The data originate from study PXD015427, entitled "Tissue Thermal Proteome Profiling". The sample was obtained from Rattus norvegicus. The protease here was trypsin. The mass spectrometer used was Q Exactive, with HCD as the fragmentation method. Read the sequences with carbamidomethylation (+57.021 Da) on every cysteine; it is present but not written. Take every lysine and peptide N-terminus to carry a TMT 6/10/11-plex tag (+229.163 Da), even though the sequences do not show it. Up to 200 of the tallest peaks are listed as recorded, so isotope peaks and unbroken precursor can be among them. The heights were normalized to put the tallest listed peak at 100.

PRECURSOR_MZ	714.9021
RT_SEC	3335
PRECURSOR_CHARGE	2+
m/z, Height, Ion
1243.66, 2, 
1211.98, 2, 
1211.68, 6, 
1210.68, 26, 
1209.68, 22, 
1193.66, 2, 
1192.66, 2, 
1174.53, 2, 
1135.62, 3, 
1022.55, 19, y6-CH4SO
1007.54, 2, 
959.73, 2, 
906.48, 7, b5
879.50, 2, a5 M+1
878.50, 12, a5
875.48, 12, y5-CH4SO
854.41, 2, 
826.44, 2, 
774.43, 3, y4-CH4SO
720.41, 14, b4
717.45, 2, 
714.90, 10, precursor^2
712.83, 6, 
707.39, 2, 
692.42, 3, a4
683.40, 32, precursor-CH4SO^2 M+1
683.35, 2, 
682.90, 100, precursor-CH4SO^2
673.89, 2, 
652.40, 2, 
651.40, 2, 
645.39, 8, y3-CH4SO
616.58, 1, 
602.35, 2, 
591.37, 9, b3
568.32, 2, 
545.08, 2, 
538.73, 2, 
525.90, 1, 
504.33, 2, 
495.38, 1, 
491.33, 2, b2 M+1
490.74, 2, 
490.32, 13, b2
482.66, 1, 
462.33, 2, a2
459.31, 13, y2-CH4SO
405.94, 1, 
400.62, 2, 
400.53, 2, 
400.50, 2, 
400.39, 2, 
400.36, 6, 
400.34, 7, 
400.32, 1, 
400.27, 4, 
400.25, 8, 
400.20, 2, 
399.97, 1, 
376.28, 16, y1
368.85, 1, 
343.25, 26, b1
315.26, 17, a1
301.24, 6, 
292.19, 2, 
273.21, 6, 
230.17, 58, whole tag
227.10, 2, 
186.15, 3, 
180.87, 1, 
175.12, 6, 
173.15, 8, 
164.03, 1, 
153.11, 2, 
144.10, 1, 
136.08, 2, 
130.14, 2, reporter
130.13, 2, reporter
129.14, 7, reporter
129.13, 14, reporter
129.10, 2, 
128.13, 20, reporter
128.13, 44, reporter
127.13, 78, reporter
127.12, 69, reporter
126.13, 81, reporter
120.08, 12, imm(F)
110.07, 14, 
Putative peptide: IFTEWM[Oxidation]K - 0.98
Mods: oxidation on M6; Precursor error: +0.6 ppm; Share of listed intensity explained: 78%; Bond coverage: 6 of 6; Measured neutral mass: 1427.790 Da